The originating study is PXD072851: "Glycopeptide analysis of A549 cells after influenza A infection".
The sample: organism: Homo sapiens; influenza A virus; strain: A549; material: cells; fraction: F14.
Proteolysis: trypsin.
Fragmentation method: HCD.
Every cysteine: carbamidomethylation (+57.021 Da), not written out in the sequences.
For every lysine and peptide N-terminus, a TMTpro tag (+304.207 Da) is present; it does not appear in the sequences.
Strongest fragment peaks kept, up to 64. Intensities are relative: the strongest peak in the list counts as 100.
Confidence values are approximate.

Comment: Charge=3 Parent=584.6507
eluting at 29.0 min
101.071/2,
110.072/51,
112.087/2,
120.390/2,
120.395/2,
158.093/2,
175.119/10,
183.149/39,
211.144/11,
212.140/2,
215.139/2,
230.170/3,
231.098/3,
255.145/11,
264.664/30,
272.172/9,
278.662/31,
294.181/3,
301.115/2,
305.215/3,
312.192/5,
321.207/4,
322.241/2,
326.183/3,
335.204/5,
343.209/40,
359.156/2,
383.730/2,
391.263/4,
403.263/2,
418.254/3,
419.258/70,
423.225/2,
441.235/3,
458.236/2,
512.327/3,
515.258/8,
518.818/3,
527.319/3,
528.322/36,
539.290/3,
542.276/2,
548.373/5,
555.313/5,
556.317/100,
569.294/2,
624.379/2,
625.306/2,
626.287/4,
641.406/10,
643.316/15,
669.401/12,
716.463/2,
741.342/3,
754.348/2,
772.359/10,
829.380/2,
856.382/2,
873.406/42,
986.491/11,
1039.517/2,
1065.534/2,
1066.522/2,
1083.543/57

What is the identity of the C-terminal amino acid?
R = arginine.

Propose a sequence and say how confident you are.
NHIPITEQGDAPR
Estimated confidence: almost certain

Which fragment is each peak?
175.119 y1 | 272.172 y2 | 343.209 y3 | 458.236 y4 | 515.258 y5 | 643.316 y6 | 772.359 y7 | 873.406 y8 | 986.491 y9 | 1083.543 y10 | 542.276 y10^2 | 419.258 b1 | 556.317 b2 | 278.662 b2^2 | 669.401 b3 | 335.204 b3^2 | 383.730 b4^2 | 555.313 b7^2 | 158.093 y1-NH3 | 255.145 y2-NH3 | 326.183 y3-NH3 | 625.306 y6-H2O | 626.287 y6-NH3 | 754.348 y7-H2O | 856.382 y8-NH3 | 1065.534 y10-H2O | 1066.522 y10-NH3 | 539.290 b2-NH3 | 391.263 a1 | 528.322 a2 | 641.406 a3 | 183.149 internal IP-CO | 211.144 internal IP | 215.139 internal IT | 231.098 internal TE | 294.181 internal PIT-H2O | 301.115 internal QGD | 312.192 internal PIT | 359.156 internal TEQ | 441.235 internal PITE | 569.294 internal PITEQ | 101.071 immonium Q | 110.072 immonium H | 112.087 immonium R-NH3 | 305.215 intact tag

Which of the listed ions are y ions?
y1, y2, y3, y4, y5, y6, y7, y8, y9 and y10.

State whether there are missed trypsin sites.
The peptide contains none.

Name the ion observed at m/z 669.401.
m/z 669.401 is due to b3, that is, the first 3 residues (NHI), charge 1+.

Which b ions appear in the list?
b1, b2, b3, b4 and b7.